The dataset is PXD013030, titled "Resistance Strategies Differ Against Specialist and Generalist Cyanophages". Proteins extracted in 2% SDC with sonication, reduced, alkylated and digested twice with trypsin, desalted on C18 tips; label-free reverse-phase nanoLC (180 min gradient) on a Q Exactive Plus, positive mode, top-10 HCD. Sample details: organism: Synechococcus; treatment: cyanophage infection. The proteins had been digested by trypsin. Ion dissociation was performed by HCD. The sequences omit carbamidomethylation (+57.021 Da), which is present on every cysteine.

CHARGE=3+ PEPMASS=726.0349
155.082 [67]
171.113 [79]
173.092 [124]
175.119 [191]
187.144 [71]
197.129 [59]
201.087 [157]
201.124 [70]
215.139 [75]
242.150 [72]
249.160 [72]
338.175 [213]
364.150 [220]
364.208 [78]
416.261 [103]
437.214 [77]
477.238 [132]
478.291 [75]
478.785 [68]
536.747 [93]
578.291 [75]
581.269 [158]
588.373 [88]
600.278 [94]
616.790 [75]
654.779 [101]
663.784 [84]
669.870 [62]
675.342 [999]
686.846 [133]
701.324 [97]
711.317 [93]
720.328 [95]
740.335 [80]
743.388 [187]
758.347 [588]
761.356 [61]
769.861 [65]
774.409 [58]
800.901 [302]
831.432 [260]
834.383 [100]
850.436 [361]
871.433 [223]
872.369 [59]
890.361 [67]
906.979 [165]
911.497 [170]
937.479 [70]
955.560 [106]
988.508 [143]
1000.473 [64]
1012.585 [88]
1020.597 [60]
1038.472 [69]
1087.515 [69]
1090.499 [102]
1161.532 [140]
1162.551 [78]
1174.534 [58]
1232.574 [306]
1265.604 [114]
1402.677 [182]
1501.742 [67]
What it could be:
1) AEYLVDLPDINPSPVDLQR plus a sodium ion in place of a proton (+21.982 Da), site not determined	0.90
Observed mass: 2175.083 Da
Fragment matches: y1 at 175.119; y3 at 416.261; y6^2 at 364.208; y8 at 911.497; y12^2 at 686.846; y13^2 at 743.388; y14^2 at 800.901; y15^2 at 850.436; y16^2 at 906.979; y17^2 at 988.508; b2 at 201.087; b3 at 364.150; b4 at 477.238; b9 at 1038.472; b11 at 1265.604; a2 at 173.092